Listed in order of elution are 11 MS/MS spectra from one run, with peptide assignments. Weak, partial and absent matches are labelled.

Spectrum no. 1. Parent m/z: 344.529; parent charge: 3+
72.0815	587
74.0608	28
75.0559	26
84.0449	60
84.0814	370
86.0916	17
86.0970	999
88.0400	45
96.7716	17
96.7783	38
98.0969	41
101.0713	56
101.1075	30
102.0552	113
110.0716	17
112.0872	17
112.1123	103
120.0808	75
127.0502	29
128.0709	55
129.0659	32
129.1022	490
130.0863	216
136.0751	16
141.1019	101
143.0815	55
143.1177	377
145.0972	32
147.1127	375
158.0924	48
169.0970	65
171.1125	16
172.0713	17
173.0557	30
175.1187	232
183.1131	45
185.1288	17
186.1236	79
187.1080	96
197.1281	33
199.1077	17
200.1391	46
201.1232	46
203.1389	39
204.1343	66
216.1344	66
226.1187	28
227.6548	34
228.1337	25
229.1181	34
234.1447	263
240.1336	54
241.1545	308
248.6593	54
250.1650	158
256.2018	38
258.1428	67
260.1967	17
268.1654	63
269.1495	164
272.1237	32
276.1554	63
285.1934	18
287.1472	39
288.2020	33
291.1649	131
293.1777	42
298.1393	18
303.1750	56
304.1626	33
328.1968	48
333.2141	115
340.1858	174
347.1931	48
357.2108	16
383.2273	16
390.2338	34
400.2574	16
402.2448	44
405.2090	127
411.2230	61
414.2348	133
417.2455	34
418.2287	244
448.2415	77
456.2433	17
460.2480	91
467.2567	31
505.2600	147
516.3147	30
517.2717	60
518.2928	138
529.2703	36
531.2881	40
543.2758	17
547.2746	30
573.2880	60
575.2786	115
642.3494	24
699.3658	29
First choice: [Carbamidomethyl]-VKELGDVSK
Conf.: fair, 65%
Alternatives: VK[Carbamidomethyl]ELGDVSK - speculative, 10%
These differ only in where the modification sits.
Peak labels, taking the likeliest candidate: [(147.1127, "y1"), (74.0608, "y1^2"), (234.1447, "y2"), (333.2141, "y3"), (448.2415, "y4"), (505.2600, "y5"), (285.1934, "b2"), (414.2348, "b3"), (699.3658, "b6"), (130.0863, "y1-NH3"), (216.1344, "y2-H2O"), (268.1654, "b2-NH3"), (199.1077, "b3-NH3^2"), (129.1022, "a1"), (272.1237, "GDV internal"), (72.0815, "imm V"), (84.0449, "imm E-H2O"), (84.0814, "imm K-NH3"), (86.0970, "imm L/I"), (88.0400, "imm D"), (101.1075, "imm K"), (102.0552, "imm E")]

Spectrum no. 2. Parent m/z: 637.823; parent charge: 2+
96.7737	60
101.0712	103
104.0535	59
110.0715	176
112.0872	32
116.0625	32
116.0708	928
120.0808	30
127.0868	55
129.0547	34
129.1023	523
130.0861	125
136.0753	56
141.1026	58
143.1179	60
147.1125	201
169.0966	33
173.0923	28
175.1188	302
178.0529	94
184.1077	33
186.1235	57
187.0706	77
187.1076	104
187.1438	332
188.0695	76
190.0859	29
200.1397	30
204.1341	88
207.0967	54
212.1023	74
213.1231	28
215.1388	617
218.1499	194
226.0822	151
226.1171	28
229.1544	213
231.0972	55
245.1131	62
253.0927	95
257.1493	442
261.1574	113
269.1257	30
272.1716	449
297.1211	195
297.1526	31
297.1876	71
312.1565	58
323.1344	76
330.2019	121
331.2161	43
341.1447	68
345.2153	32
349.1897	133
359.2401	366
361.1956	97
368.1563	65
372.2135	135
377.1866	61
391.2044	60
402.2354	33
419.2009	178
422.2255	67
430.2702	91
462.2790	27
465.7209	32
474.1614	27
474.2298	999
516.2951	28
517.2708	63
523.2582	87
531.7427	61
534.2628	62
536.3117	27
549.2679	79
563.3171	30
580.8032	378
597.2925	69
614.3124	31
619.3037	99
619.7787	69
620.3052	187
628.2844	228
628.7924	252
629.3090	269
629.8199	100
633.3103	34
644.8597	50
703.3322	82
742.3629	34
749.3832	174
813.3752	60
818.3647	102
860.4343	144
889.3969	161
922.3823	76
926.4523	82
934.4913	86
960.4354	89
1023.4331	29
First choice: NPEK[Carbamidomethyl]SEAIMAK
Conf.: fair, 75%
Peak labels: [(147.1125, "y1"), (218.1499, "y2"), (349.1897, "y3"), (462.2790, "y4"), (749.3832, "y7"), (934.4913, "y8"), (580.8032, "y10^2"), (212.1023, "b2"), (341.1447, "b3"), (813.3752, "b7"), (926.4523, "b8"), (129.1023, "y1-H2O"), (130.0861, "y1-NH3"), (200.1397, "y2-H2O"), (323.1344, "b3-H2O"), (184.1077, "a2"), (629.3090, "p-NH3^2"), (104.0535, "imm M")]

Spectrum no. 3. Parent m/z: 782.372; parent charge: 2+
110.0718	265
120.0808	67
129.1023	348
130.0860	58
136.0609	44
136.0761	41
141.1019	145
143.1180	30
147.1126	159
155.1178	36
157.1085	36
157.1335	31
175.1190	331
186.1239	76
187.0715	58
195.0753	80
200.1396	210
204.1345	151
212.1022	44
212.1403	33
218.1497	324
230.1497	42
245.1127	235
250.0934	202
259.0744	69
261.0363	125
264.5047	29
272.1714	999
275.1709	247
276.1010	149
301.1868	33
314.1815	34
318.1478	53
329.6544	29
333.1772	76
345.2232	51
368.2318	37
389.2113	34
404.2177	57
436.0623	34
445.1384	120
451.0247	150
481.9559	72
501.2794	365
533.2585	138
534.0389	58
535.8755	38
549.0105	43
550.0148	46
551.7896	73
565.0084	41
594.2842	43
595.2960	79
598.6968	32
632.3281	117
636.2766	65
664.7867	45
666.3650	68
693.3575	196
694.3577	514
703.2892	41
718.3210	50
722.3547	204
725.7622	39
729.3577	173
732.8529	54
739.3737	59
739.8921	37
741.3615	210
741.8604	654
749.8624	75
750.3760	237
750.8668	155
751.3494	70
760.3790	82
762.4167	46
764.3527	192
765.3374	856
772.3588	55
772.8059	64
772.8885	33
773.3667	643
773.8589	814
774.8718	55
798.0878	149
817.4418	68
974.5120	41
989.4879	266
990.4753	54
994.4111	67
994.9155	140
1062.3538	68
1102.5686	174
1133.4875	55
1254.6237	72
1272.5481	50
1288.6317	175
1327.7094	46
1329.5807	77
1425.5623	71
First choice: QM[Oxidation]GELGDK[Carbamidomethyl]VEADAK
Conf.: fair, 75%
Peak labels: [(147.1126, "y1"), (218.1497, "y2"), (333.1772, "y3"), (404.2177, "y4"), (533.2585, "y5"), (632.3281, "y6"), (817.4418, "y7"), (989.4879, "y9"), (1102.5686, "y10"), (551.7896, "y10^2"), (1288.6317, "y12"), (276.1010, "b2"), (129.1023, "y1-H2O"), (130.0860, "y1-NH3"), (200.1396, "y2-H2O"), (212.1022, "b2-CH4SO"), (259.0744, "b2-NH3"), (445.1384, "b4-NH3"), (664.7867, "b12-H2O^2"), (773.3667, "p-H2O^2"), (773.8589, "p-NH3^2")]

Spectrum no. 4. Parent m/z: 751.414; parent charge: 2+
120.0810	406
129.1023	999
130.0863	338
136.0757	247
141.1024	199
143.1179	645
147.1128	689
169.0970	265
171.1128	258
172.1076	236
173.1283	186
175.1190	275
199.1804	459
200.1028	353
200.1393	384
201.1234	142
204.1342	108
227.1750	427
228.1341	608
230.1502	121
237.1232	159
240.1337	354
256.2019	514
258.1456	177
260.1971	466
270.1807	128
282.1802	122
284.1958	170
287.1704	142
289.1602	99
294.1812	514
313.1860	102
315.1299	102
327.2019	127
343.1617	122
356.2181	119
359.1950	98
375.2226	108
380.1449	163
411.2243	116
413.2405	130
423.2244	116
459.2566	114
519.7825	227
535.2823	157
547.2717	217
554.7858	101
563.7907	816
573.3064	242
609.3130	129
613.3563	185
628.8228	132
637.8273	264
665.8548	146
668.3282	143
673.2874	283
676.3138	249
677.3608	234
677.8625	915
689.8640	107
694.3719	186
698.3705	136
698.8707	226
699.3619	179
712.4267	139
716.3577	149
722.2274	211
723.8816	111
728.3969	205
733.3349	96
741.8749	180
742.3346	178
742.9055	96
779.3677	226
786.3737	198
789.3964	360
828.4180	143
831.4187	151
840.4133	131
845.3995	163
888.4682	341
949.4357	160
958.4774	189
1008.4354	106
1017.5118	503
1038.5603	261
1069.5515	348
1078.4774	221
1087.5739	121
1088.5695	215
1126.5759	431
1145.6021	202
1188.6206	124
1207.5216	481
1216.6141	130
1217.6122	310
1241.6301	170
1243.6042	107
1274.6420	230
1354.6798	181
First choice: ILEKEVIEGDDLK via the M+1 peak
Conf.: firm, 99%
Chemical formula: C66H113N15O24
Calculated mass: 1499.8083 Da
Share of listed intensity explained: 32%
Cleavages seen: 11 of 12
Peak labels: [(147.1128, "y1"), (260.1971, "y2"), (375.2226, "y3"), (547.2717, "y5"), (676.3138, "y6"), (789.3964, "y7"), (888.4682, "y8"), (1017.5118, "y9"), (1145.6021, "y10"), (573.3064, "y10^2"), (1274.6420, "y11"), (637.8273, "y11^2"), (694.3719, "y12^2"), (227.1750, "b2"), (356.2181, "b3"), (613.3563, "b5"), (712.4267, "b6"), (1241.6301, "b11"), (677.8625, "b12^2"), (129.1023, "y1-H2O"), (130.0863, "y1-NH3"), (628.8228, "y11-H2O^2"), (199.1804, "a2")]

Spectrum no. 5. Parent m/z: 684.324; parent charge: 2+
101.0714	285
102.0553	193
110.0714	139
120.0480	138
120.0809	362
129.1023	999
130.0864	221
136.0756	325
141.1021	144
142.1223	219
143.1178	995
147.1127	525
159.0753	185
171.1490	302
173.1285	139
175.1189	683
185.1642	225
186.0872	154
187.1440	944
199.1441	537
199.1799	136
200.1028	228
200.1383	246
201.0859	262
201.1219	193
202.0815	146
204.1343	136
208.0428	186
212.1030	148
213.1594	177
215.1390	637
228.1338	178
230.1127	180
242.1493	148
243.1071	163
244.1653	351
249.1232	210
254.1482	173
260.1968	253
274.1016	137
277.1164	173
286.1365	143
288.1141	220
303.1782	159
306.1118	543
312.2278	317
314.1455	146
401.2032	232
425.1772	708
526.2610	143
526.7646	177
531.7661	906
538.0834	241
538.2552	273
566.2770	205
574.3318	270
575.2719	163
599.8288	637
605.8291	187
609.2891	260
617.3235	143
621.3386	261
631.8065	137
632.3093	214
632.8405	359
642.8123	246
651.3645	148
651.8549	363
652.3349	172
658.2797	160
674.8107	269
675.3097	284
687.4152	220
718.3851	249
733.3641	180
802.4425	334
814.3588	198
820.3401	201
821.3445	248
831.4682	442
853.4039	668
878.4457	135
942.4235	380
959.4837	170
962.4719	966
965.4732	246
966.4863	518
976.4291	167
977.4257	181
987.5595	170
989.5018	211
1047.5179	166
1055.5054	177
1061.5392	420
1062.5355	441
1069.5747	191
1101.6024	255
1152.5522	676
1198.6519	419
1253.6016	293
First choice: TGM[Oxidation]VC[Carbamidomethyl]DLSALQR via the M+1 peak
Conf.: good, 90%
Chemical formula: C54H95N17O20S2
Calculated mass: 1365.6381 Da
Share of listed intensity explained: 16%
Cleavages seen: 8 of 11
Peak labels: [(175.1189, "y1"), (303.1782, "y2"), (574.3318, "y5"), (687.4152, "y6"), (802.4425, "y7"), (962.4719, "y8"), (1061.5392, "y9"), (159.0753, "b2"), (306.1118, "b3"), (675.3097, "p-NH3^2"), (101.0714, "imm Q"), (1062.5355, "y9+i")]

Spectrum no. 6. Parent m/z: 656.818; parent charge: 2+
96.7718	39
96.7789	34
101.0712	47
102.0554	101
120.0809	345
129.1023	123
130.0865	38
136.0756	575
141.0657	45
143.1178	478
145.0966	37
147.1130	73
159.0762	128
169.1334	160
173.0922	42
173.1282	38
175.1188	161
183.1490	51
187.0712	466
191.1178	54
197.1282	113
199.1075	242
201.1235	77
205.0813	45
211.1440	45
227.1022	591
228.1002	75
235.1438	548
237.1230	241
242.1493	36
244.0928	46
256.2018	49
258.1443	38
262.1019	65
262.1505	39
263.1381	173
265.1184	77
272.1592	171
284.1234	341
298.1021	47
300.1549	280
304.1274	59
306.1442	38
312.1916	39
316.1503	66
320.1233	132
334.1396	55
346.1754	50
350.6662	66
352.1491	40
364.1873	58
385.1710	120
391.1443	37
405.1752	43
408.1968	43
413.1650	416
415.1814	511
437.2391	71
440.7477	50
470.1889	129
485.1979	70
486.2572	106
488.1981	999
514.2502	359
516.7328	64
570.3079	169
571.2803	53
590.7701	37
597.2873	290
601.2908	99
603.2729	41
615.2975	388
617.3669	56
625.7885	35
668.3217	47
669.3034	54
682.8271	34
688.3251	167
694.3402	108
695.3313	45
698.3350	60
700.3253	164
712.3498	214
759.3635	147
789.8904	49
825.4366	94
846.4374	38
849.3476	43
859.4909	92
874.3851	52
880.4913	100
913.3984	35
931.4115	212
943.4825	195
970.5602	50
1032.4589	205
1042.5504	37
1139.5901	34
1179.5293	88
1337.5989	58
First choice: [Carbamidomethyl]-LEDVTPLPEGEG
Conf.: fair, 75%
Peak labels: [(205.0813, "y2"), (262.1019, "y3"), (391.1443, "y4"), (488.1981, "y5"), (698.3350, "y7"), (300.1549, "b2"), (415.1814, "b3"), (514.2502, "b4"), (615.2975, "b5"), (712.3498, "b6"), (825.4366, "b7"), (187.0712, "y2-H2O"), (244.0928, "y3-H2O"), (470.1889, "y5-H2O"), (597.2873, "b5-H2O"), (694.3402, "b6-H2O"), (143.1178, "a1"), (272.1592, "a2"), (486.2572, "a4"), (284.1234, "PEG internal"), (312.1916, "TPL internal"), (316.1503, "DVT internal"), (413.1650, "PEGE internal"), (437.2391, "PLPE internal"), (102.0554, "imm E")]

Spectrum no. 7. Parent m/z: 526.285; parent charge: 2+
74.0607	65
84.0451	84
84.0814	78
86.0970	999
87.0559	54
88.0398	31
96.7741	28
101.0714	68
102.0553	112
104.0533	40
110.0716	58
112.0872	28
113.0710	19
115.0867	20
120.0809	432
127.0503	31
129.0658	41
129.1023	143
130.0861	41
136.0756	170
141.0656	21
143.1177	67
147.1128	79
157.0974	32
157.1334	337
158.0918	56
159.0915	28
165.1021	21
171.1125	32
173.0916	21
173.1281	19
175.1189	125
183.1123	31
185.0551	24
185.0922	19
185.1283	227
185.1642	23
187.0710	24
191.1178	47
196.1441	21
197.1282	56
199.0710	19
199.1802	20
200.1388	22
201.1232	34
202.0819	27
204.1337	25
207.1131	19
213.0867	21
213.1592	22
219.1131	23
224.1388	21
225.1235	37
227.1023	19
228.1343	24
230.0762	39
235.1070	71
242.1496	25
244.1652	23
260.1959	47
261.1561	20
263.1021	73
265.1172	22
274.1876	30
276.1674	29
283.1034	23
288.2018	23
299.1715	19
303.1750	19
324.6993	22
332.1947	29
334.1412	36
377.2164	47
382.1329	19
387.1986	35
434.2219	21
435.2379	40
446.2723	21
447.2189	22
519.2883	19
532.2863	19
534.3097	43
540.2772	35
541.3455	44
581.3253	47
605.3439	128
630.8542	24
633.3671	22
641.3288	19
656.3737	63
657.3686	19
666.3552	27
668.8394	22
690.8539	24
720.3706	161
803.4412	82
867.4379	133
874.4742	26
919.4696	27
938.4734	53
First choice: LAFDAVM[Oxidation]LR
Conf.: firm, 99%
Chemical formula: C47H78N12O13S
Calculated mass: 1050.5532 Da
Share of listed intensity explained: 59%
Cleavages seen: 8 of 8
Peak labels: [(175.1189, "y1"), (288.2018, "y2"), (435.2379, "y3"), (534.3097, "y4"), (605.3439, "y5"), (303.1750, "y5^2"), (720.3706, "y6"), (867.4379, "y7"), (434.2219, "y7^2"), (938.4734, "y8"), (185.1283, "b2"), (332.1947, "b3"), (447.2189, "b4"), (158.0918, "y1-NH3"), (541.3455, "y5-CH4SO"), (656.3737, "y6-CH4SO"), (803.4412, "y7-CH4SO"), (874.4742, "y8-CH4SO"), (157.1334, "a2"), (143.1177, "AV-CO internal"), (171.1125, "AV internal"), (187.0710, "DA internal"), (191.1178, "AF-CO internal"), (219.1131, "AF internal"), (235.1070, "FD-CO internal"), (263.1021, "FD internal"), (334.1412, "AFD internal"), (86.0970, "imm L/I"), (88.0398, "imm D"), (104.0533, "imm M"), (112.0872, "imm R-NH3"), (120.0809, "imm F")]

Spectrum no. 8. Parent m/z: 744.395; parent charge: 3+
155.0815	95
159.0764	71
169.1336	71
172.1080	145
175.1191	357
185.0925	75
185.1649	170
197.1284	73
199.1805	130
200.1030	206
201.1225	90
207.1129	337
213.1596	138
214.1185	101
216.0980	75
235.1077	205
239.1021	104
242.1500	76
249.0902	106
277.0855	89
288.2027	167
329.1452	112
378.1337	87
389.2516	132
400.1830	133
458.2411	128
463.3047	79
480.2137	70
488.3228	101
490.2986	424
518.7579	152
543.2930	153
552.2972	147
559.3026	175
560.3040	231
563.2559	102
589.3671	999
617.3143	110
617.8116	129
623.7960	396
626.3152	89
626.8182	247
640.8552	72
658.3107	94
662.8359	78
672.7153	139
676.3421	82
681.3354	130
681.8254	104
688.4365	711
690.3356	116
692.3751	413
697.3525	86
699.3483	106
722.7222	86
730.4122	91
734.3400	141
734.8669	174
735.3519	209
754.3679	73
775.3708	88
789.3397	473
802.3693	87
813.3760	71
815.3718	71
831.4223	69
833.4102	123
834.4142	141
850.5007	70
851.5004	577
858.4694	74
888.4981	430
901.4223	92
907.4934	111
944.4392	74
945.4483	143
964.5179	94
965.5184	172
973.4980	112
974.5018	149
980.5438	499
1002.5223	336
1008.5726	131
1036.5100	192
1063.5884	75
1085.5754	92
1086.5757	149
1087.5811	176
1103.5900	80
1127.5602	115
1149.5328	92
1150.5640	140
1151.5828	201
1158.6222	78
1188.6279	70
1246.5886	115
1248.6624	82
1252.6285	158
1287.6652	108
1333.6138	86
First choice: VLLHNDPVNTM[Oxidation]EYVVTTLR via the M+1 peak
Conf.: firm, 99%
Chemical formula: C98H160N26O31S
Calculated mass: 2229.1464 Da
Share of listed intensity explained: 44%
Cleavages seen: 13 of 18
Peak labels: [(175.1191, "y1"), (288.2027, "y2"), (389.2516, "y3"), (490.2986, "y4"), (589.3671, "y5"), (688.4365, "y6"), (851.5004, "y7"), (980.5438, "y8"), (213.1596, "b2"), (463.3047, "b4"), (692.3751, "b6"), (888.4981, "b8"), (1103.5900, "b10"), (552.2972, "b10^2"), (690.3356, "b12^2"), (662.8359, "y11-H2O^2"), (1085.5754, "b10-H2O"), (543.2930, "b10-H2O^2"), (681.3354, "b12-H2O^2"), (681.8254, "b12-NH3^2"), (185.1649, "a2"), (722.7222, "p-CH4SO^3"), (169.1336, "PV-CO internal"), (197.1284, "PV internal"), (201.1225, "VT internal"), (214.1185, "VN internal"), (216.0980, "NT internal"), (249.0902, "TM[Oxidation] internal"), (277.0855, "M[Oxidation]E internal"), (378.1337, "TM[Oxidation]E internal"), (1086.5757, "b10-H2O+i"), (1087.5811, "b10-H2O+2i")]

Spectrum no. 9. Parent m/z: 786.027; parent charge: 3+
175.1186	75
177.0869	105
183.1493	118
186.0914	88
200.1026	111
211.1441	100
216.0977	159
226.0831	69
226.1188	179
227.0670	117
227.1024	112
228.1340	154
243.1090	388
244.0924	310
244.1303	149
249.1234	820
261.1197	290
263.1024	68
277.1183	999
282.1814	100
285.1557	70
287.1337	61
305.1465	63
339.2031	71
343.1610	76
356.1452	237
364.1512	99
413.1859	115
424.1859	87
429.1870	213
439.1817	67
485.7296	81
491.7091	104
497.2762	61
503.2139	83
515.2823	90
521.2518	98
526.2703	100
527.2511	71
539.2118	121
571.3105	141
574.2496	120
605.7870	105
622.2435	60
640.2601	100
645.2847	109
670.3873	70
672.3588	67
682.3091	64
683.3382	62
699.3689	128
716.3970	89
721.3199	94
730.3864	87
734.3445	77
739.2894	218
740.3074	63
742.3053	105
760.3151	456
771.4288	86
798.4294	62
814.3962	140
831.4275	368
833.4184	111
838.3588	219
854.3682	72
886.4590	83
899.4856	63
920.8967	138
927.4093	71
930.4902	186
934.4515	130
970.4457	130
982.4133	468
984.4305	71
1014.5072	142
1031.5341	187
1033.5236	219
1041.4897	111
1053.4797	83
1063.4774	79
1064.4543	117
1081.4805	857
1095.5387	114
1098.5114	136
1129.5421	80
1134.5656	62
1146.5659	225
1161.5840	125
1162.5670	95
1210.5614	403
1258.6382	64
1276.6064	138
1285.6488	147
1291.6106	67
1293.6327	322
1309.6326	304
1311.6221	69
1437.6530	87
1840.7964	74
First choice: DKPPEDGNEVPEEFAADPLAGAS via the M+1 peak
Conf.: good, 90%
Chemical formula: C101H151N25O40
Calculated mass: 2354.0550 Da
Share of listed intensity explained: 27%
Cleavages seen: 7 of 22
Peak labels: [(177.0869, "y2"), (305.1465, "y4"), (515.2823, "y6"), (244.1303, "b2"), (682.3091, "b6"), (982.4133, "b9"), (491.7091, "b9^2"), (1081.4805, "b10"), (1840.7964, "b17"), (920.8967, "b17^2"), (216.0977, "y3-H2O"), (287.1337, "y4-H2O"), (497.2762, "y6-H2O"), (683.3382, "y8-H2O"), (226.1188, "b2-H2O"), (227.1024, "b2-NH3"), (721.3199, "b7-H2O"), (1063.4774, "b10-H2O"), (1064.4543, "b10-NH3"), (645.2847, "b12-H2O^2"), (1053.4797, "a10"), (200.1026, "AGA internal"), (282.1814, "PLA internal"), (339.2031, "PLAG internal"), (343.1610, "NEV internal"), (356.1452, "PEE internal"), (439.1817, "PPED internal"), (503.2139, "PEEF internal"), (574.2496, "PEEFA internal")]

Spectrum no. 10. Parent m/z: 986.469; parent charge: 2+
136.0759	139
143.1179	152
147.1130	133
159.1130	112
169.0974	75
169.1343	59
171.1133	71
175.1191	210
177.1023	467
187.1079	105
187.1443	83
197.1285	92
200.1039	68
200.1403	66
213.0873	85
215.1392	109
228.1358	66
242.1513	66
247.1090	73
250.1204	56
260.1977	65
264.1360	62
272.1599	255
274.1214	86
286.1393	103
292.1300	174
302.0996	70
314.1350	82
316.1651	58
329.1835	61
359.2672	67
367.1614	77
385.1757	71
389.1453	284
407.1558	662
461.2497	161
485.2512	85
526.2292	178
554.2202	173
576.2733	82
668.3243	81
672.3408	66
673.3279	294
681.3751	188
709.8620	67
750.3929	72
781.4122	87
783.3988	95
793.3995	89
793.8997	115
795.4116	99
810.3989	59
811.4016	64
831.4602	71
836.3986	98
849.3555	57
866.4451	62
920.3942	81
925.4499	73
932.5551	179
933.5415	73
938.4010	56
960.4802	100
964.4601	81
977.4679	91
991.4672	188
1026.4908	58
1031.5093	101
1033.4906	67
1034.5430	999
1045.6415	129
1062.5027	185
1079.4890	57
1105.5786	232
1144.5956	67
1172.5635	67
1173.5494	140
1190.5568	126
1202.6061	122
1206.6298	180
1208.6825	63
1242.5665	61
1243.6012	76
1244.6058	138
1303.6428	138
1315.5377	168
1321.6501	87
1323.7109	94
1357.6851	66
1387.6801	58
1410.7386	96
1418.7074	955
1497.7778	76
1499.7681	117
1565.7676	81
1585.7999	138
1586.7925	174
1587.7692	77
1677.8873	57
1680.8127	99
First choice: [Carbamidomethyl]-FSDFPDTAPAANPVFYR
Conf.: tentative, 60%
Peak labels: [(175.1191, "y1"), (485.2512, "y3"), (681.3751, "y5"), (795.4116, "y6"), (866.4451, "y7"), (1034.5430, "y9"), (1105.5786, "y10"), (1206.6298, "y11"), (1321.6501, "y12"), (1418.7074, "y13"), (709.8620, "y13^2"), (1565.7676, "y14"), (783.3988, "y14^2"), (1680.8127, "y15"), (292.1300, "b2"), (407.1558, "b3"), (554.2202, "b4"), (938.4010, "b8"), (1303.6428, "y12-H2O"), (274.1214, "b2-H2O"), (389.1453, "b3-H2O"), (849.3555, "b7-H2O"), (920.3942, "b8-H2O"), (177.1023, "a1"), (264.1360, "a2"), (526.2292, "a4"), (977.4679, "p-H2O^2"), (169.0974, "AP internal"), (169.1343, "PV-CO internal"), (197.1285, "PV internal"), (213.0873, "PD internal"), (314.1350, "PDT internal"), (136.0759, "imm Y")]

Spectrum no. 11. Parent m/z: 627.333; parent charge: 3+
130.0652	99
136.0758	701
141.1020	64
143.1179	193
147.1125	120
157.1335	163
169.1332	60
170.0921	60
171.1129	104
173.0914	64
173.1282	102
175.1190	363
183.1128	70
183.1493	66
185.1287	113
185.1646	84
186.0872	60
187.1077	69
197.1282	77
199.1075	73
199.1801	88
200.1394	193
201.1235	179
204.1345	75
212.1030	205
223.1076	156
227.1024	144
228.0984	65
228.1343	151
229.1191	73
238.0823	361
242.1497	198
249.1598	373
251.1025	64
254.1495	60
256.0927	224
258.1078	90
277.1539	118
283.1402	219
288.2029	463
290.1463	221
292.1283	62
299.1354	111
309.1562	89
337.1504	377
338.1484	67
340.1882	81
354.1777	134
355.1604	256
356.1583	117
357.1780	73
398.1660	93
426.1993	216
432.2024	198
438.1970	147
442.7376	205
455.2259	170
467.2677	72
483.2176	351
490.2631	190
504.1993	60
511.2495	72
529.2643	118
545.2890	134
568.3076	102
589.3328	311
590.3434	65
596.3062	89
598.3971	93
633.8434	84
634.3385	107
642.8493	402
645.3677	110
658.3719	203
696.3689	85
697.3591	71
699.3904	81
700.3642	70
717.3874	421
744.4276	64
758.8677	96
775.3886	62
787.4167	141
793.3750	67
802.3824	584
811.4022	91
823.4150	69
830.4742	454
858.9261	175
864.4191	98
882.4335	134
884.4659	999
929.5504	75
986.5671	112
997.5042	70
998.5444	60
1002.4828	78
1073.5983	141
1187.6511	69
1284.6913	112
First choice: EQTGLPANALPELLPC[Carbamidomethyl]R via the M+1 peak
Conf.: firm, 99%
Chemical formula: C81H135N23O26S
Calculated mass: 1877.9669 Da
Share of listed intensity explained: 19%
Cleavages seen: 11 of 16
Peak labels: [(175.1190, "y1"), (432.2024, "y3"), (545.2890, "y4"), (658.3719, "y5"), (787.4167, "y6"), (884.4659, "y7"), (442.7376, "y7^2"), (258.1078, "b2"), (529.2643, "b5"), (697.3591, "b7"), (811.4022, "b8"), (882.4335, "b9"), (398.1660, "b4-H2O"), (511.2495, "b5-H2O"), (793.3750, "b8-H2O"), (864.4191, "b9-H2O")]

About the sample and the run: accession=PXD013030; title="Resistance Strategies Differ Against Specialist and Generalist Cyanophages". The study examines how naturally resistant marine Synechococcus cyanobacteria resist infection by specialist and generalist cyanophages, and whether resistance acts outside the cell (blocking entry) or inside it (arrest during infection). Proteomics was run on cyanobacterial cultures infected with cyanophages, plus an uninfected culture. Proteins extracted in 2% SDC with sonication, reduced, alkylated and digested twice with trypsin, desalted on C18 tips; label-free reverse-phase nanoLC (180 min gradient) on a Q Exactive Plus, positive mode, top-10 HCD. Conditions of this sample: organism: Synechococcus; treatment: cyanophage infection. Proteins were cut into peptides with trypsin. The method of fragmentation was HCD.